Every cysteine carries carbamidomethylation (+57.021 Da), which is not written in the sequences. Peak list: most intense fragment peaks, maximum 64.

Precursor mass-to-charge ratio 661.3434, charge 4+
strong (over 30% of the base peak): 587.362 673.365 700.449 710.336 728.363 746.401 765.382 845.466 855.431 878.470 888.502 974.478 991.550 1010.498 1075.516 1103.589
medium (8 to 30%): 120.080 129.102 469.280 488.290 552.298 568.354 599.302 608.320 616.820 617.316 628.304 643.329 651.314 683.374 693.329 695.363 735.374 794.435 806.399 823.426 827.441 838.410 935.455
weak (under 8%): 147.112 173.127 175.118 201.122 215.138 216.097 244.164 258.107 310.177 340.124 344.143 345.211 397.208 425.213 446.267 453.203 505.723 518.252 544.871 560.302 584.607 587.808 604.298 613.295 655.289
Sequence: ENNLKEIEGGNVLESQGMLVANRK, 90%
Mods: none; Molecular formula: C110H188N34O39S; Calculated monoisotopic mass: 2641.3494 Da; Bond coverage: 10 of 23; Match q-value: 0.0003; Residues whose order the peaks leave open: E1-K5, I7-V12, S15-Q16, G17-M18, A21-R23
Fragment ions: y1 at 147.11, y4 at 488.29, y5 at 587.36, y6 at 700.45, y8 at 888.50, y10 at 1103.59, y10++ at 552.30, y11++ at 616.82, y12++ at 673.37, b5 at 599.30, b6 at 728.36, y1-H2O at 129.10, y11-NH3++ at 608.32, b3-H2O at 340.12, b4-H2O at 453.20, b6-H2O at 710.34, b7-H2O at 823.43, a2 at 216.10

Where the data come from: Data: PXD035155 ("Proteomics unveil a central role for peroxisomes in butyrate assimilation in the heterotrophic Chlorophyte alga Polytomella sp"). The specimen is from Polytomella sp. SAG 198.80. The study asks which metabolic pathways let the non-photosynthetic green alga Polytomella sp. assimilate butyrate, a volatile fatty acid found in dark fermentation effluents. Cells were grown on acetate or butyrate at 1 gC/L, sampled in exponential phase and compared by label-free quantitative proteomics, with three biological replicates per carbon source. Recorded for this sample: strain: SAG 198.80; material: cells; medium: HBP medium with butyrate (1 gC/L); time: exponential growth phase. Protein cleavage by trypsin. Data were collected on Q Exactive HF.